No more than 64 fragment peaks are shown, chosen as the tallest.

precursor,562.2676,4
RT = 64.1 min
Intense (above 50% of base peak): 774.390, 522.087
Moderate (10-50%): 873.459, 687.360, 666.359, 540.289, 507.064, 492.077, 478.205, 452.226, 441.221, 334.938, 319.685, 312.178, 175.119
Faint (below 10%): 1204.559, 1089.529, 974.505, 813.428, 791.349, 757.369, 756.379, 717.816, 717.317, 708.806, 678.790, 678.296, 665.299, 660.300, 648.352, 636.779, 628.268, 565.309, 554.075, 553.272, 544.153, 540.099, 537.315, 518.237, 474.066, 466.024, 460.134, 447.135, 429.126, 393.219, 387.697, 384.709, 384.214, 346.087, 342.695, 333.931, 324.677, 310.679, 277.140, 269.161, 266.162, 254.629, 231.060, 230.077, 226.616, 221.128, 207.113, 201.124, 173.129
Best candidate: HKAN[Deamidated]ITFNDN[Deamidated]DTVSFVEHR (95%)
Modifications: deamidation on N4 and deamidation on N10 | Formula: C97H144N28O34 | Monoisotopic mass: 2245.0400 Da | Precursor error: +0.6 ppm | Cleavages seen: 16 of 18 | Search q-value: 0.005 | Species: Cricetulus griseus | Neutral mass: 2245.041 Da | Residues whose order the peaks leave open: H1-K2, A3-N4
Ion assignments:
internal TV-CO: 173.129
y1: 175.119
internal TV: 201.124
b4²⁺: 226.616
internal ND: 230.077
internal DN[Deamidated]: 231.060
b2: 266.162
y2: 312.178
b6-H2O²⁺: 324.677
internal DN[Deamidated]D: 346.087
y6²⁺: 387.697
y3: 441.221
internal DN[Deamidated]DT: 447.135
b4: 452.226
internal NDN[Deamidated]D: 460.134
a5: 537.315
y4: 540.289
b5: 565.309
b11-NH3²⁺: 628.268
b11²⁺: 636.779
b6-H2O: 648.352
y11²⁺: 660.300
b6: 666.359
b12-H2O²⁺: 678.296
b12-NH3²⁺: 678.790
y5: 687.360
y12-NH3²⁺: 708.806
y12²⁺: 717.317
y12²⁺ isotope: 717.816
y6-H2O: 756.379
y6-NH3: 757.369
y6: 774.390
b7: 813.428
y7: 873.459
y8: 974.505
y9: 1089.529
y10: 1204.559

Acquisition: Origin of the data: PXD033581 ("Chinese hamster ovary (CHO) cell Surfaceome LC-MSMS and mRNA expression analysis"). Organism of origin: Cricetulus griseus. The sample: strain: CHO cells; material: cells; extract: cell surface capture N-glycopeptides (biotin hydrazide, streptavidin, PNGaseF release). Proteins were digested with trypsin. Spectrometer: Q Exactive HF-X.